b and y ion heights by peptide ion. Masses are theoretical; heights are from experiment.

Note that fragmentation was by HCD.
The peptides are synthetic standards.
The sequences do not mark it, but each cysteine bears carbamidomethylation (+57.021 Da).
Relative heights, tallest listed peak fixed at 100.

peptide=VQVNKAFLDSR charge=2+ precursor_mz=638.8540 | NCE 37
- mz:175.119 | i:28 | ann:y1
- mz:228.134 | i:52 | ann:b2
- mz:262.151 | i:100 | ann:y2
- mz:377.178 | i:5 | ann:y3
- mz:490.262 | i:4 | ann:y4
- mz:637.330 | i:28 | ann:y5
- mz:640.378 | i:3 | ann:b6
- mz:708.367 | i:37 | ann:y6
- mz:836.462 | i:15 | ann:y7
- mz:950.505 | i:38 | ann:y8
- mz:1049.574 | i:32 | ann:y9

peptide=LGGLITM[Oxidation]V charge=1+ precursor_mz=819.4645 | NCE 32
- mz:171.113 | i:4 | ann:b2
- mz:228.134 | i:57 | ann:b3
- mz:265.122 | i:43 | ann:y2
- mz:341.218 | i:100 | ann:b4
- mz:366.169 | i:96 | ann:y3
- mz:454.302 | i:14 | ann:b5
- mz:479.253 | i:13 | ann:y4
- mz:555.350 | i:10 | ann:b6
- mz:592.337 | i:2 | ann:y5
- mz:649.359 | i:2 | ann:y6
- mz:702.385 | i:7 | ann:b7
- mz:706.380 | i:1 | ann:y7

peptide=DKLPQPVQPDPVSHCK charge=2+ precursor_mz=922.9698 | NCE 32
- mz:244.129 | i:28 | ann:b2
- mz:307.143 | i:23 | ann:y2
- mz:357.213 | i:36 | ann:b3
- mz:444.202 | i:15 | ann:y3
- mz:531.234 | i:22 | ann:y4
- mz:582.325 | i:19 | ann:b5
- mz:632.311 | i:32 | ann:y11^2
- mz:727.356 | i:95 | ann:y6
- mz:744.867 | i:45 | ann:y13^2
- mz:778.446 | i:6 | ann:b7
- mz:801.409 | i:12 | ann:y14^2
- mz:842.383 | i:5 | ann:y7
- mz:865.456 | i:5 | ann:y15^2
- mz:906.504 | i:10 | ann:b8
- mz:939.435 | i:65 | ann:y8
- mz:1067.494 | i:5 | ann:y9
- mz:1118.584 | i:14 | ann:b10
- mz:1166.562 | i:7 | ann:y10
- mz:1263.615 | i:100 | ann:y11
- mz:1488.726 | i:44 | ann:y13

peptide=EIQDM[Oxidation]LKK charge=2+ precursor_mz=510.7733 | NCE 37
- mz:147.113 | i:94 | ann:y1
- mz:243.134 | i:20 | ann:b2
- mz:268.167 | i:2 | ann:y4^2
- mz:275.208 | i:75 | ann:y2
- mz:325.681 | i:2 | ann:y5^2
- mz:371.193 | i:4 | ann:b3
- mz:388.292 | i:33 | ann:y3
- mz:389.710 | i:12 | ann:y6^2
- mz:446.252 | i:12 | ann:y7^2
- mz:535.327 | i:49 | ann:y4
- mz:650.354 | i:91 | ann:y5
- mz:778.413 | i:100 | ann:y6
- mz:874.434 | i:3 | ann:b7
- mz:891.497 | i:4 | ann:y7

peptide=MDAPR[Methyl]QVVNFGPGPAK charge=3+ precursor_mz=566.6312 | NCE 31
- mz:147.113 | i:4 | ann:y1
- mz:235.142 | i:3 | ann:y5^2
- mz:247.075 | i:39 | ann:b2
- mz:315.203 | i:14 | ann:y3
- mz:318.112 | i:11 | ann:b3
- mz:337.187 | i:1 | ann:y7^2
- mz:357.174 | i:13 | ann:b6^2
- mz:372.224 | i:7 | ann:y4
- mz:406.708 | i:14 | ann:b7^2
- mz:456.242 | i:4 | ann:b8^2
- mz:469.277 | i:34 | ann:y5
- mz:513.263 | i:3 | ann:b9^2
- mz:526.298 | i:45 | ann:y6
- mz:586.798 | i:2 | ann:b10^2
- mz:642.365 | i:7 | ann:y12^2
- mz:673.367 | i:31 | ann:y7
- mz:690.891 | i:50 | ann:y13^2
- mz:713.340 | i:14 | ann:b6
- mz:726.410 | i:77 | ann:y14^2
- mz:783.923 | i:100 | ann:y15^2
- mz:787.410 | i:58 | ann:y8
- mz:812.408 | i:32 | ann:b7
- mz:886.478 | i:13 | ann:y9
- mz:911.477 | i:12 | ann:b8
- mz:985.547 | i:2 | ann:y10
- mz:1025.520 | i:10 | ann:b9

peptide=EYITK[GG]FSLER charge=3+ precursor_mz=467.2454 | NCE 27
- mz:175.119 | i:11 | ann:y1
- mz:209.126 | i:2 | ann:y3^2
- mz:252.642 | i:3 | ann:y4^2
- mz:293.113 | i:10 | ann:b2
- mz:304.162 | i:19 | ann:y2
- mz:326.177 | i:8 | ann:y5^2
- mz:406.197 | i:2 | ann:b3
- mz:417.246 | i:43 | ann:y3
- mz:447.246 | i:29 | ann:y6^2
- mz:497.769 | i:39 | ann:y7^2
- mz:504.278 | i:100 | ann:y4
- mz:554.311 | i:13 | ann:y8^2
- mz:635.843 | i:1 | ann:y9^2
- mz:651.346 | i:81 | ann:y5
- mz:893.484 | i:6 | ann:y6
- mz:994.532 | i:4 | ann:y7

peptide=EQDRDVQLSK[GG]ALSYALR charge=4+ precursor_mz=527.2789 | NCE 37
- mz:175.119 | i:26 | ann:y1
- mz:288.203 | i:12 | ann:y2
- mz:359.240 | i:41 | ann:y3
- mz:518.301 | i:6 | ann:y8^2
- mz:522.303 | i:37 | ann:y4
- mz:561.817 | i:4 | ann:y9^2
- mz:609.336 | i:100 | ann:y5
- mz:644.263 | i:12 | ann:b5
- mz:722.420 | i:42 | ann:y6
- mz:743.332 | i:10 | ann:b6
- mz:793.457 | i:51 | ann:y7
- mz:871.390 | i:13 | ann:b7
- mz:1071.506 | i:8 | ann:b9
- mz:1122.627 | i:5 | ann:y9

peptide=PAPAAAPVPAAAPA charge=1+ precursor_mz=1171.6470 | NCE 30
- mz:169.097 | i:17 | ann:b2
- mz:266.150 | i:46 | ann:b3
- mz:337.187 | i:45 | ann:b4
- mz:408.224 | i:44 | ann:b5
- mz:479.261 | i:35 | ann:b6
- mz:497.272 | i:14 | ann:y6
- mz:576.314 | i:100 | ann:b7
- mz:596.340 | i:21 | ann:y7
- mz:675.382 | i:31 | ann:b8
- mz:772.435 | i:38 | ann:b9
- mz:835.467 | i:13 | ann:y10
- mz:843.472 | i:48 | ann:b10
- mz:914.509 | i:53 | ann:b11
- mz:985.547 | i:82 | ann:b12

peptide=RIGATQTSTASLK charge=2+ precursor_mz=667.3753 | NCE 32
- mz:147.113 | i:92 | ann:y1
- mz:260.197 | i:55 | ann:y2
- mz:270.192 | i:2 | ann:b2
- mz:314.182 | i:3 | ann:b6^2
- mz:327.214 | i:3 | ann:b3
- mz:347.229 | i:55 | ann:y3
- mz:364.706 | i:18 | ann:b7^2
- mz:398.251 | i:8 | ann:b4
- mz:408.222 | i:2 | ann:b8^2
- mz:418.266 | i:19 | ann:y4
- mz:458.746 | i:4 | ann:b9^2
- mz:494.265 | i:7 | ann:b10^2
- mz:499.299 | i:9 | ann:b5
- mz:519.314 | i:11 | ann:y5
- mz:537.781 | i:13 | ann:b11^2
- mz:594.323 | i:2 | ann:b12^2
- mz:606.346 | i:9 | ann:y6
- mz:627.357 | i:30 | ann:b6
- mz:707.393 | i:8 | ann:y7
- mz:728.405 | i:26 | ann:b7
- mz:815.437 | i:33 | ann:b8
- mz:835.452 | i:2 | ann:y8
- mz:916.485 | i:31 | ann:b9
- mz:936.500 | i:3 | ann:y9
- mz:987.522 | i:55 | ann:b10
- mz:1064.558 | i:9 | ann:y11
- mz:1074.554 | i:100 | ann:b11
- mz:1177.642 | i:7 | ann:y12
- mz:1187.638 | i:70 | ann:b12

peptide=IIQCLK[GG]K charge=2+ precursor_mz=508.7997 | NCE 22
- mz:147.113 | i:13 | ann:y1
- mz:227.175 | i:45 | ann:b2
- mz:355.234 | i:14 | ann:b3
- mz:389.251 | i:11 | ann:y2
- mz:395.716 | i:39 | ann:y5^2
- mz:452.258 | i:20 | ann:y6^2
- mz:502.335 | i:7 | ann:y3
- mz:515.265 | i:4 | ann:b4
- mz:662.365 | i:27 | ann:y4
- mz:790.424 | i:100 | ann:y5
- mz:870.487 | i:9 | ann:b6
- mz:903.508 | i:11 | ann:y6

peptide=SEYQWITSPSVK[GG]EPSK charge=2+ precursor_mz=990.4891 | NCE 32
- mz:147.113 | i:2 | ann:y1
- mz:217.082 | i:31 | ann:b2
- mz:234.145 | i:5 | ann:y2
- mz:331.198 | i:35 | ann:y3
- mz:380.145 | i:21 | ann:b3
- mz:460.240 | i:11 | ann:y4
- mz:508.204 | i:27 | ann:b4
- mz:694.283 | i:35 | ann:b5
- mz:702.378 | i:34 | ann:y5
- mz:801.446 | i:8 | ann:y6
- mz:807.367 | i:9 | ann:b6
- mz:825.394 | i:5 | ann:b13^2
- mz:888.479 | i:6 | ann:y7
- mz:908.415 | i:3 | ann:b7
- mz:985.531 | i:85 | ann:y8
- mz:1072.563 | i:45 | ann:y9
- mz:1173.611 | i:100 | ann:y10
- mz:1286.695 | i:51 | ann:y11
- mz:1472.774 | i:27 | ann:y12